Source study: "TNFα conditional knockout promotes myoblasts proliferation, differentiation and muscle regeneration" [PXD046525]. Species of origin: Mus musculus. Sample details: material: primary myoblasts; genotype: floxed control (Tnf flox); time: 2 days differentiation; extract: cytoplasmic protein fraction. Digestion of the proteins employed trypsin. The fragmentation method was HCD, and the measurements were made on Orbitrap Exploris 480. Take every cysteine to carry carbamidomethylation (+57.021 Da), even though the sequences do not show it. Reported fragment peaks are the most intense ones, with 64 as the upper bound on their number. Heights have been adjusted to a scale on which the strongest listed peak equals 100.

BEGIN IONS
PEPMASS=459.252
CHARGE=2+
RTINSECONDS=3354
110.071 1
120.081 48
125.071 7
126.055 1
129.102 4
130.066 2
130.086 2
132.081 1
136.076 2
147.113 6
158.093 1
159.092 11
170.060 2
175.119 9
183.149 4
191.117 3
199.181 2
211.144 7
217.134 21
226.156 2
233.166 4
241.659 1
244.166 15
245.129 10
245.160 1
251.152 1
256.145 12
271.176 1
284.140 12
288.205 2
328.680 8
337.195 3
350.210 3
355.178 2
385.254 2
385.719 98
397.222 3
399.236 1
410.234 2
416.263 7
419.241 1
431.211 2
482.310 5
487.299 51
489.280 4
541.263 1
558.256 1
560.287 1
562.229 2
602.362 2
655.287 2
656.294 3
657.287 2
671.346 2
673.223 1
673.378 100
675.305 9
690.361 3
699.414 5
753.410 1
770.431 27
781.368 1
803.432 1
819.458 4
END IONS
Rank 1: FPWAQIR
Confidence: 99%
Not ruled out: n/a
Modifications: none
Elemental formula: C45H64N12O9
Calculated mass: 916.4919 Da
Explained intensity: 77%
Bonds covered: 6 of 6
Protein's organism: Mus musculus
Measured neutral mass: 916.489 Da
Specificity: one end was not made by the enzyme
Ions assigned:
y1: 175.119
y2: 288.205
y3: 416.263
y4: 487.299
y5: 673.378
y5++: 337.195
y6: 770.431
y6++: 385.719
b2: 245.129
b3: 431.211
y1-NH3: 158.093
y2-NH3: 271.176
y3-NH3: 399.236
y5-NH3++: 328.680
y6-NH3: 753.410
a2: 217.134
internal PW-CO: 256.145
internal PW: 284.140
internal PWA: 355.178
imm. F: 120.081
imm. W: 159.092